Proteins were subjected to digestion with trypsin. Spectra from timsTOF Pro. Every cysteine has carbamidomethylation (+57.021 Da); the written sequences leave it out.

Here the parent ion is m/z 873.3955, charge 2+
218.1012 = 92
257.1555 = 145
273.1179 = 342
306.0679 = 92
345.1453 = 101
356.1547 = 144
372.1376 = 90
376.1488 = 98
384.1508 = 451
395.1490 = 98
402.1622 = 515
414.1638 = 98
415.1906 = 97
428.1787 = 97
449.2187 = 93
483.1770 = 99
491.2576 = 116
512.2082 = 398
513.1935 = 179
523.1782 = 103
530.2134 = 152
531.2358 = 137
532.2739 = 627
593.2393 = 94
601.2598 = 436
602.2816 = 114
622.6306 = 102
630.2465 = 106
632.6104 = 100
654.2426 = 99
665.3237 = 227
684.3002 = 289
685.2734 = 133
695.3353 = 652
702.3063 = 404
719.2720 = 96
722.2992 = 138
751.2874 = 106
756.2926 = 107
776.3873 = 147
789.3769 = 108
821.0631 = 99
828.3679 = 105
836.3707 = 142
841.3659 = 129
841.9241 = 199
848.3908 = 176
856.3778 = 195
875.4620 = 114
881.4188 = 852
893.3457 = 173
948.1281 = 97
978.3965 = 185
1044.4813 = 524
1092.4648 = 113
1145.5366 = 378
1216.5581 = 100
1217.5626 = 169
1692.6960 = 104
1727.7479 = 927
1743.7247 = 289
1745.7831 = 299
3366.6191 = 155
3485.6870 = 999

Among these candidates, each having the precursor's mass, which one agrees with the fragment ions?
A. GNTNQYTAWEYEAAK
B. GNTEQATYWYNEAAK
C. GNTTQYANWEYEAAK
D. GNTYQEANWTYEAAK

B, peptide GNTEQATYWYNEAAK. Compare the matched b and y ions: 1 for A, 11 for B, 1 for C and 1 for D.

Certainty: 0.99
Interpreted peaks: y5 = 532.2739, y6 = 695.3353, y7 = 881.4188, y8 = 1044.4813, y9 = 1145.5366, y10 = 1216.5581, b3 = 273.1179, b4 = 402.1622, b5 = 530.2134, b6 = 601.2598, b7 = 702.3063, y14-NH3++ = 836.3707, b4-H2O = 384.1508, b5-H2O = 512.2082, b5-NH3 = 513.1935, b7-H2O = 684.3002, b7-NH3 = 685.2734, p = 1745.7831, internal-WYNE = 593.2393